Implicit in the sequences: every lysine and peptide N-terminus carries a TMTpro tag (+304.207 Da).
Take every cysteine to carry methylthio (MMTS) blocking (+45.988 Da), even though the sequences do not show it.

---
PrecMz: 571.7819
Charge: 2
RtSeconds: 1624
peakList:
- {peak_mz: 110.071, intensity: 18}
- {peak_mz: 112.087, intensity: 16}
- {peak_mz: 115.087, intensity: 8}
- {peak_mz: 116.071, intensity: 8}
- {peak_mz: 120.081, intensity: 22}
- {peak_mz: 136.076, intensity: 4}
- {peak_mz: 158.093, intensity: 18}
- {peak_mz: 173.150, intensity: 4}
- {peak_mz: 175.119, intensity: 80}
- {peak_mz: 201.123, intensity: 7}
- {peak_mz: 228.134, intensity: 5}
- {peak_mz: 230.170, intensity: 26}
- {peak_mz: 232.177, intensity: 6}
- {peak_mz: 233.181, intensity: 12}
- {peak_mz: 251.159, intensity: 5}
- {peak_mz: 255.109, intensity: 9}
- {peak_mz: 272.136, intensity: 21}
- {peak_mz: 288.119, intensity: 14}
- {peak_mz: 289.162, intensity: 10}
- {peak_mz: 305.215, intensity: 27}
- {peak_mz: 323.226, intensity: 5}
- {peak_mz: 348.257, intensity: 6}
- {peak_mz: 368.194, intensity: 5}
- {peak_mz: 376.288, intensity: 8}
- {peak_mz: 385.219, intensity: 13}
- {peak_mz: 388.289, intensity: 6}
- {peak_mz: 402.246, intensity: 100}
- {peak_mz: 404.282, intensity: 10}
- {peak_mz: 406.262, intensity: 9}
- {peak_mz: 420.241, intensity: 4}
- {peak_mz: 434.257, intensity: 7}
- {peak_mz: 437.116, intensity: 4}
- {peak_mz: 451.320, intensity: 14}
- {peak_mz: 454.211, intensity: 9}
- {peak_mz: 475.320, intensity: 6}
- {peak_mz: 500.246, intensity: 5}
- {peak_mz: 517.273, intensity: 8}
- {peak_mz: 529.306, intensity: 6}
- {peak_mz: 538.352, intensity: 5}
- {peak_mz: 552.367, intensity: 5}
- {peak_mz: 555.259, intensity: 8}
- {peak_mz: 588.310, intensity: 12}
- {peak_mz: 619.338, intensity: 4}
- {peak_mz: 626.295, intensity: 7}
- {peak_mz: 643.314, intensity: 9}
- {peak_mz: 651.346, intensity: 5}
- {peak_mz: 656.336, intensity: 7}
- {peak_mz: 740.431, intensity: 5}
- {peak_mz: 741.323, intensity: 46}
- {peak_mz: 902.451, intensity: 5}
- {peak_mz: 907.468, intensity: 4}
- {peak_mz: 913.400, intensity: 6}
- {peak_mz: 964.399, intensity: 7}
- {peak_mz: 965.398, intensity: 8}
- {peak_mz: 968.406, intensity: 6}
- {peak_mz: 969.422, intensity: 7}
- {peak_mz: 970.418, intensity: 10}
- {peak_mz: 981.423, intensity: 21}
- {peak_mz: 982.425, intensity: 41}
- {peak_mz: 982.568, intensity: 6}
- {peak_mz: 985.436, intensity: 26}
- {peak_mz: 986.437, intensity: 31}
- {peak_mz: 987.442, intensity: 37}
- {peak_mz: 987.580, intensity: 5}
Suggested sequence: CTADLNR (99%)
Elemental formula: C39[13C]7H80N12[15N]2O15S2 | Calculated monoisotopic mass: 1141.5545 Da | Precursor mass error: -4.6 ppm | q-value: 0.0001 | Protein's organism: Homo sapiens | Observed mass: 1141.549 Da | Peptide ends: one end was not made by the enzyme | Stretches of unproven order: none
Peak annotations:
175.119	y1
289.162	y2
402.246	y3
517.273	y4
588.310	y5
454.211	b1
555.259	b2
626.295	b3
741.323	b4
158.093	y1-NH3
272.136	y2-NH3
385.219	y3-NH3
500.246	y4-NH3
288.119	internal TAD
112.087	immonium R-NH3
305.215	whole tag

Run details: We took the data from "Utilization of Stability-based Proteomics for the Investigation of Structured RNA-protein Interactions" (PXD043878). Sample source (organism): Homo sapiens. Recorded for this sample: strain: LNCaP; material: nuclear lysate. The protease here was trypsin. Acquisition: HCD on Orbitrap Exploris 480.